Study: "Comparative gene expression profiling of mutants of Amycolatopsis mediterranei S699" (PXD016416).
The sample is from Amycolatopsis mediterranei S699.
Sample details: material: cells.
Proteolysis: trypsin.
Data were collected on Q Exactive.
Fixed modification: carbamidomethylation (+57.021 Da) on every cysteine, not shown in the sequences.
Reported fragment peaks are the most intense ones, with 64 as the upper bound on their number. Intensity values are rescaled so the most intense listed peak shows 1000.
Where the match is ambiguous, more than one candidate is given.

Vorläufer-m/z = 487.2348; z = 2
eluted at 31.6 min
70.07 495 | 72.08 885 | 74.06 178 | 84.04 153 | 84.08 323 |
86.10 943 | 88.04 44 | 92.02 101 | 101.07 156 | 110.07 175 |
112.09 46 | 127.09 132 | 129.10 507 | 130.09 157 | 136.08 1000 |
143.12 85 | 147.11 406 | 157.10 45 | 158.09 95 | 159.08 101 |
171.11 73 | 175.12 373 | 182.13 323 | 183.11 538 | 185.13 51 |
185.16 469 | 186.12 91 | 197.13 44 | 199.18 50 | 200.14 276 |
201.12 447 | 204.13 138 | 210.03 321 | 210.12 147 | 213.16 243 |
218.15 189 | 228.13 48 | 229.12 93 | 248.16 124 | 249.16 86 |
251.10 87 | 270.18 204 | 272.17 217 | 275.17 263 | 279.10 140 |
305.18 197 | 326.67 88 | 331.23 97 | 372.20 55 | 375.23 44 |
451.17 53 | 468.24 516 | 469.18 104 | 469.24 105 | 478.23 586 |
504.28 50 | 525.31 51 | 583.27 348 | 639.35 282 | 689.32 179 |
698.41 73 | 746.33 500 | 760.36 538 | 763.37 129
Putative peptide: QVYDYGTK
ID confidence: almost certain
Modified residues: none | Chemical formula: C44H64N10O15 | Calculated monoisotopic mass: 972.4553 Da | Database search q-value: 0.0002 | Protein: Sugar ABC transporter periplasmic protein (RAM_22960, A0A9R0NYS1) | Residues: 373-380 | Observed mass: 972.455 Da | Order taken from the database: Q1-V2
Assigned peaks:
70.07 495 [n/a] | 72.08 885 [imm. V] | 74.06 178 [imm. T] | 84.04 153 [imm. Q-NH3] | 84.08 323 [imm. K-NH3] |
86.10 943 [n/a] | 88.04 44 [imm. D] | 92.02 101 [n/a] | 101.07 156 [a1] | 110.07 175 [n/a] |
112.09 46 [n/a] | 127.09 132 [n/a] | 129.10 507 [y1-H2O] | 130.09 157 [y1-NH3] | 136.08 1000 [imm. Y] |
143.12 85 [n/a] | 147.11 406 [y1] | 157.10 45 [n/a] | 158.09 95 [n/a] | 159.08 101 [n/a] |
171.11 73 [n/a] | 175.12 373 [n/a] | 182.13 323 [n/a] | 183.11 538 [n/a] | 185.13 51 [n/a] |
185.16 469 [n/a] | 186.12 91 [n/a] | 197.13 44 [n/a] | 199.18 50 [n/a] | 200.14 276 [a2] |
201.12 447 [n/a] | 204.13 138 [n/a] | 210.03 321 [n/a] | 210.12 147 [b2-H2O] | 213.16 243 [n/a] |
218.15 189 [n/a] | 228.13 48 [b2] | 229.12 93 [n/a] | 248.16 124 [y2] | 249.16 86 [n/a] |
251.10 87 [n/a] | 270.18 204 [n/a] | 272.17 217 [n/a] | 275.17 263 [n/a] | 279.10 140 [n/a] |
305.18 197 [y3] | 326.67 88 [n/a] | 331.23 97 [n/a] | 372.20 55 [n/a] | 375.23 44 [n/a] |
451.17 53 [n/a] | 468.24 516 [y4] | 469.18 104 [n/a] | 469.24 105 [n/a] | 478.23 586 [precursor-H2O++] |
504.28 50 [n/a] | 525.31 51 [n/a] | 583.27 348 [y5] | 639.35 282 [n/a] | 689.32 179 [n/a] |
698.41 73 [n/a] | 746.33 500 [y6] | 760.36 538 [n/a] | 763.37 129 [n/a]